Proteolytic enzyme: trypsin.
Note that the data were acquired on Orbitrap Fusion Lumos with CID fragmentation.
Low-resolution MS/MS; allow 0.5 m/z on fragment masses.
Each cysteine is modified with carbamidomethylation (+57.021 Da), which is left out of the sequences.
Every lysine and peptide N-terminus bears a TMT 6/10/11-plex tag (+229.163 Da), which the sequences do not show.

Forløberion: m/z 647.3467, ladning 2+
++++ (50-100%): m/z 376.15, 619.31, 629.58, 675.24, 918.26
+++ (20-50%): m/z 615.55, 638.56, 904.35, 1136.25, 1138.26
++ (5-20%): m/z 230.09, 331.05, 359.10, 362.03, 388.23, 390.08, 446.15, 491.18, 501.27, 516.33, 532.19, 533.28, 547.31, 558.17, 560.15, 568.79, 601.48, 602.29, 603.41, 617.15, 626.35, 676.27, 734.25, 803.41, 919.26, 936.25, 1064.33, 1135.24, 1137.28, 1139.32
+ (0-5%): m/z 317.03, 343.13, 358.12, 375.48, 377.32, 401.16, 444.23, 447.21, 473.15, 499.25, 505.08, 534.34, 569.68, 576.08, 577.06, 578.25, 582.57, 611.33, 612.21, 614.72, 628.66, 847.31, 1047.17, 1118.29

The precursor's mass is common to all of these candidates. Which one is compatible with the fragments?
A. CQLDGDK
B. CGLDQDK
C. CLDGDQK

(B)
For the b and y ions, the match counts are 7 for A, 12 for B and 7 for C.

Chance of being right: 99%
Fragment assignments: y3 619.31; b6 918.26; b4 675.24; y1 376.15; parent-H2O²⁺ 638.56; y6 904.35; b3 560.15; y4 734.25; b4+i 676.27; b1 390.08; b6+i 919.26; y1-NH3 359.10; b5 803.41; y2 491.18; a3 532.19; a1 362.03; y1+i 377.32; y2-H2O 473.15; y5 847.31; y1-H2O 358.12